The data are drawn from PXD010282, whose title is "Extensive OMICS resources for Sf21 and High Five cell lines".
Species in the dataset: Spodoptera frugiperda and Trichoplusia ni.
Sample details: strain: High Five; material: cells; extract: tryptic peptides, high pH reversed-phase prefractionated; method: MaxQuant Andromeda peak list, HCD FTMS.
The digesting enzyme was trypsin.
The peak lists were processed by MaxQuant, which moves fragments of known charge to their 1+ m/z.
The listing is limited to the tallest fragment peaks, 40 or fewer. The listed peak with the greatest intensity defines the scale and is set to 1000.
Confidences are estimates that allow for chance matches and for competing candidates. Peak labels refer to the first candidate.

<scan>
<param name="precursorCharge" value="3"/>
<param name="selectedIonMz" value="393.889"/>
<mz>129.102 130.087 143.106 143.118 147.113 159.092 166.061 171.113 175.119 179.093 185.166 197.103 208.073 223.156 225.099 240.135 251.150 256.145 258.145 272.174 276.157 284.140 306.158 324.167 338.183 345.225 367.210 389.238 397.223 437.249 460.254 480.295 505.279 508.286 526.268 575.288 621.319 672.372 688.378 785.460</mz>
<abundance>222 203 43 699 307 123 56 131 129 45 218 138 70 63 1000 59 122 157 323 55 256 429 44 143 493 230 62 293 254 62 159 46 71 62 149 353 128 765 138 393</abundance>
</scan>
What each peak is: 147.11: y1; 276.16: y2; 389.24: y3; 672.37: y5; 785.46: y6; 505.28: y8^2+; 171.11: b2; 258.15: b3; 508.29: b5; 129.10: y1-H2O; 130.09: y1-NH3; 240.14: b3-H2O; 143.12: a2; 480.30: a5; 197.10: internal SH-CO; 223.16: internal HL-CO; 225.10: internal SH; 251.15: internal HL; 256.15: internal PW-CO; 284.14: internal PW; 306.16: internal VSH-H2O; 324.17: internal VSH; 338.18: internal SHL; 397.22: internal LPW; 437.25: internal VSHL; 526.27: internal PWIE; 159.09: immonium W
Peptide: AVSHLPWIEK, probability 99%
Modifications: none; Chemical formula: C56H86N14O14; Matched intensity: 81%; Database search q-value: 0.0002; Precursor neutral mass: 1178.645 Da; Residues the ladder does not order: A1-V2, P6-W7